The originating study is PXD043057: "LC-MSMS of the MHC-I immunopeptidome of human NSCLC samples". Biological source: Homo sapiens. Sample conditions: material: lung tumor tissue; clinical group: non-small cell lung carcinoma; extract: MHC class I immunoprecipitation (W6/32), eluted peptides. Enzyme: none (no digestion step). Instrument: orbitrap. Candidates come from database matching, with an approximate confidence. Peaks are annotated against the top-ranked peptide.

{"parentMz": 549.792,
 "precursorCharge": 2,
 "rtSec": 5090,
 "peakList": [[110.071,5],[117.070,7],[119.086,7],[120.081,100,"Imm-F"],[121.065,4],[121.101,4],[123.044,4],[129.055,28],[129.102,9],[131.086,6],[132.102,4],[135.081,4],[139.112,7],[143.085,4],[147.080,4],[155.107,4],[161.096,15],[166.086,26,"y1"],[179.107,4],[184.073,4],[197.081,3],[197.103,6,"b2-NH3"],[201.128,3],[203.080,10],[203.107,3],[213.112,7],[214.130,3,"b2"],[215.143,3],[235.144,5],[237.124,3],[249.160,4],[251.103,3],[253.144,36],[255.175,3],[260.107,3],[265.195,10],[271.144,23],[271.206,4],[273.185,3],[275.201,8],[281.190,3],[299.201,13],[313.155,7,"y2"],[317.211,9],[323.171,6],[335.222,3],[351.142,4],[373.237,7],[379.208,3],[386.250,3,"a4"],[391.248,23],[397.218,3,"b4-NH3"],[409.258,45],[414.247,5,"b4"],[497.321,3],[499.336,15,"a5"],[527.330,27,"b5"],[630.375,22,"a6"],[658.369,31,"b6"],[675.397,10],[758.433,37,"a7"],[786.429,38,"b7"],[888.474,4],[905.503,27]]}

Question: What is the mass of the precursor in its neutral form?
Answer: 1097.569 Da, found by subtracting 1.00728 from the m/z and multiplying the difference by 2.

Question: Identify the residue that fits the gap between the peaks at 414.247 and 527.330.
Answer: The spacing comes out at 113.083. That corresponds to leucine or isoleucine (L/I), residue mass 113.084.

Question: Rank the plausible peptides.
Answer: GRISIMQFF [confident, 99%]